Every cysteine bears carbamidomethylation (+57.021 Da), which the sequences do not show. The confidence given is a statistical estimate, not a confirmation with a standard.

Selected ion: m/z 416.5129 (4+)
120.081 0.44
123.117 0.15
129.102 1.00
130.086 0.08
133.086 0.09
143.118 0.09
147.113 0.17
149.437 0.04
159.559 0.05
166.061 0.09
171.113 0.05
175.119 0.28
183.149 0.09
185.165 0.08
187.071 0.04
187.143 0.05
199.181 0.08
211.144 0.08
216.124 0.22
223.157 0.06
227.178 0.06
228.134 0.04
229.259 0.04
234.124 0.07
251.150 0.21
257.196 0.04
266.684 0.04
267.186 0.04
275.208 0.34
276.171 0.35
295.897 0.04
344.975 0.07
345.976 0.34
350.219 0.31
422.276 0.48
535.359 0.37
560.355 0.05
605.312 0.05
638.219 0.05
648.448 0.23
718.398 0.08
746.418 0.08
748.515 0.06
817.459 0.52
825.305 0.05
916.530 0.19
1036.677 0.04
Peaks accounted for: y1+ = 147.113; y2+ = 275.208; y3+ = 422.276; y4+ = 535.359; y5+ = 648.448; b3+ = 350.219; b5+ = 560.355; b7+ = 746.418; b8+ = 817.459; b9+ = 916.530; y1-H2O+ = 129.102; y1-NH3+ = 130.086; y2-H2O+ = 257.196; a2+ = 185.165; internal-AV-CO = 143.118; internal-AV = 171.113; internal-PL-CO = 183.149; internal-EG = 187.071; internal-PL = 211.144; internal-LH-CO = 223.157; internal-GAV = 228.134; internal-LH = 251.150; internal-FK = 276.171; imm F = 120.081
Best match: VLHPLEGAVVIIFKK (prob. 0.99)
Elemental formula: C81H135N19O18; Explained intensity: 72%; Cleavages seen: 10 of 14; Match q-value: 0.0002; Source protein: CD166 antigen (ALCAM, Q13740); Location: 176-190; Organism: Homo sapiens; Neutral mass: 1662.022 Da

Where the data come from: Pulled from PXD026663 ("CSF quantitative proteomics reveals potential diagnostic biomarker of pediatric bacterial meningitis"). The sample was taken from Homo sapiens. Conditions of this sample: material: cerebrospinal fluid. enzyme=trypsin. Mass spectrometer: Q Exactive. Multiply charged fragments may be listed at their singly charged m/z, since the data were charge-deconvoluted.